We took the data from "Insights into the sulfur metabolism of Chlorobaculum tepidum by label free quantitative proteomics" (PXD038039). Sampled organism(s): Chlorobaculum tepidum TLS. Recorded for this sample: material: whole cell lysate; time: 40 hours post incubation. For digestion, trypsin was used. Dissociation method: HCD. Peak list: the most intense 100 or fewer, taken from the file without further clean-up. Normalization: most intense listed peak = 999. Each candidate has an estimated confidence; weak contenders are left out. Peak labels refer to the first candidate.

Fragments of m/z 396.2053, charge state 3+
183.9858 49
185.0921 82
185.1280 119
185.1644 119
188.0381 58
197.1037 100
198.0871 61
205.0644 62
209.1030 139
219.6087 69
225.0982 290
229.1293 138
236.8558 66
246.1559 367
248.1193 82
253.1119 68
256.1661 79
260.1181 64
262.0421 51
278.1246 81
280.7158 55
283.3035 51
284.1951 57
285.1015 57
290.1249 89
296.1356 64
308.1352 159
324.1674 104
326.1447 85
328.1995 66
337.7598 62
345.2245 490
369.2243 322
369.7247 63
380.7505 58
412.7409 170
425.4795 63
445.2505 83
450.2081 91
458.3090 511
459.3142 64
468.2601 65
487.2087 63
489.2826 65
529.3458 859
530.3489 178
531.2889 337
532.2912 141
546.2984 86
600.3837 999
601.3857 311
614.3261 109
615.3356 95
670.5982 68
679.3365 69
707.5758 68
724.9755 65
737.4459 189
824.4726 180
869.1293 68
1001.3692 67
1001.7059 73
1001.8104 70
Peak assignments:
- y2+ +AR, 246.1559
- y3+ +V, 345.2245
- y4+ +L, 458.3090
- y5+ +A, 529.3458
- y6+ +A, 600.3837
- y7+ +H, 737.4459
- y7++, 369.2243
- y8+ +S, 824.4726
- y8++, 412.7409
- y2-NH3+, 229.1293
- y3-NH3+, 328.1995
- b3-CH4SO+, 198.0871
- int. AL, 185.1280
- int. SH-CO, 197.1037
- int. GM(+15.99), 205.0644
- int. HA, 209.1030
- int. SH, 225.0982
- int. AAL, 256.1661
- int. SHA-H2O, 278.1246
- int. ALV, 284.1951
- int. SHA, 296.1356
- int. TSH-H2O, 308.1352
- int. TSH, 326.1447
- y7++ iso1, 369.7247
- y4+ iso1, 459.3142
- y5+ iso1, 530.3489
- y6+ iso1, 601.3857
Suggested sequence: GGM(+15.99)TSHAALVAR
Chance of being right: 98%
PTMs: oxidation on M3; Elemental formula: C48H83N17O16S; Error: +1.4 ppm; Measured neutral mass: 1185.594 Da; Residues whose order the peaks leave open: G1-T4, A11-R12